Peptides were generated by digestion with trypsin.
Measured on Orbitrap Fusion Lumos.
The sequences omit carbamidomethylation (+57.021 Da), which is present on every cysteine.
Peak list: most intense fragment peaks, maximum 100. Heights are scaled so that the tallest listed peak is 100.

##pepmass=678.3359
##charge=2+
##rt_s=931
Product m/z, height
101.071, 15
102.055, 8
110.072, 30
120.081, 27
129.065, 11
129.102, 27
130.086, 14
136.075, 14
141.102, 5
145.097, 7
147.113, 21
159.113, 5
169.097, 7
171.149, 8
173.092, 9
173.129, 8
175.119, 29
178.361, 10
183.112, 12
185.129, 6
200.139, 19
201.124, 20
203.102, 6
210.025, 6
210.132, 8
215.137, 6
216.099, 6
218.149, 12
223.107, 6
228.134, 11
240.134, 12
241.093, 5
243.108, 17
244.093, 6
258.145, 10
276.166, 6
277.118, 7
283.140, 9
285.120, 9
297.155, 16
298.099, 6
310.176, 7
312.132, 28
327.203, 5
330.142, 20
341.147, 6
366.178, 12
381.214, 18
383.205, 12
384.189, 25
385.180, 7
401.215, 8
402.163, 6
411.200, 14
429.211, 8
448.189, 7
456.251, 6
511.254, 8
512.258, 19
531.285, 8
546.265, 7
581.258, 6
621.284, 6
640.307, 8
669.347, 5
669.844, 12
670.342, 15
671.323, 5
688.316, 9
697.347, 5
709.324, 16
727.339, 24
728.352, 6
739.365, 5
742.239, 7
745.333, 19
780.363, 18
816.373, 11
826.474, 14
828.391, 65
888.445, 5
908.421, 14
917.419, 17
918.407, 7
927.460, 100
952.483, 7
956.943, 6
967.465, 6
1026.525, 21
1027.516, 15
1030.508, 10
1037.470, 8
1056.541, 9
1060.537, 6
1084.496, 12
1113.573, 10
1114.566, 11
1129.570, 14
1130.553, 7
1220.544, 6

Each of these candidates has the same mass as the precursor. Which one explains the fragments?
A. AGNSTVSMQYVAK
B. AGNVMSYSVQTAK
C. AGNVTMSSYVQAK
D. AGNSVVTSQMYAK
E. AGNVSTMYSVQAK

Best fit: D
b and y ions with a match: 7 for A, 6 for B, 5 for C, 14 for D and 7 for E.

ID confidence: very strong, 99%
Annotated peaks: 927.460 -> y8 | 828.391 -> y7 | 312.132 -> b4-H2O | 129.102 -> y1-H2O | 727.339 -> y6 | 1026.525 -> y9 | 147.113 -> y1 | 330.142 -> b4 | 201.124 -> y2-NH3 | 512.258 -> y4 | 200.139 -> y2-H2O | 381.214 -> y3 | 243.108 -> b3 | 709.324 -> y6-H2O | 101.071 -> a2 | 136.075 -> immonium Y | 411.200 -> b5-H2O | 130.086 -> y1-NH3 | 218.149 -> y2 | 129.065 -> b2 | 1113.573 -> y10 | 640.307 -> y5 | 429.211 -> b5 | 401.215 -> a5 | 511.254 -> b6-NH3 | 448.189 -> internal TSQM
Likely interfering peptide: GDFEQAYQNER, charge 2, m/z 678.79; its peaks: 175.119 -> y1 | 546.265 -> y4 | 780.363 -> y6 | 908.421 -> y7 | 1037.470 -> y8